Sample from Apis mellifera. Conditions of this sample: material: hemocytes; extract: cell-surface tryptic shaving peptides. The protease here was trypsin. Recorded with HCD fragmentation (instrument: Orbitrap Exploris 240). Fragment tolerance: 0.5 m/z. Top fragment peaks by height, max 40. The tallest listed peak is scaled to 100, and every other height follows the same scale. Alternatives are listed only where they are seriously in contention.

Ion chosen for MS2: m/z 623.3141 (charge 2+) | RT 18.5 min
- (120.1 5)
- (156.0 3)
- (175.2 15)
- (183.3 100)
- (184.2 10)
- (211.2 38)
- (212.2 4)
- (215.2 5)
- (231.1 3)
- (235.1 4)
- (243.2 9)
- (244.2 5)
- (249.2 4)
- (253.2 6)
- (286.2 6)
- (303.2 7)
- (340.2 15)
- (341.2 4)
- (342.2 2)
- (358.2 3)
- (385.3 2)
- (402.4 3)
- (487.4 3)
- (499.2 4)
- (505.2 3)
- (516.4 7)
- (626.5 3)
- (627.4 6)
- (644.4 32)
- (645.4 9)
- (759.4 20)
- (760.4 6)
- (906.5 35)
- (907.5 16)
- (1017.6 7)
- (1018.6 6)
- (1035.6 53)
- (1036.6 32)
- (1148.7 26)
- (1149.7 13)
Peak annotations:
ion	m/z
immonium F	120.1
y1	175.2
a2	183.3
b2	211.2
y2-NH3	286.2
y2	303.2
b3	340.2
y3-NH3	385.3
y3	402.4
b4	487.4
y4-NH3	499.2
y4	516.4
y5-H2O	626.5
y5-NH3	627.4
y5	644.4
y5 iso1	645.4
y6	759.4
y6 iso1	760.4
y7	906.5
y7 iso1	907.5
y8-H2O	1017.6
y8	1035.6
y8 iso1	1036.6
y9	1148.7
y9 iso1	1149.7
Proposed peptides:
#1 PLEFDQNVQR (0.99)
Elemental formula: C54H84N16O18
Calculated monoisotopic mass: 1244.6149 Da
Precursor mass error: -1.0 ppm
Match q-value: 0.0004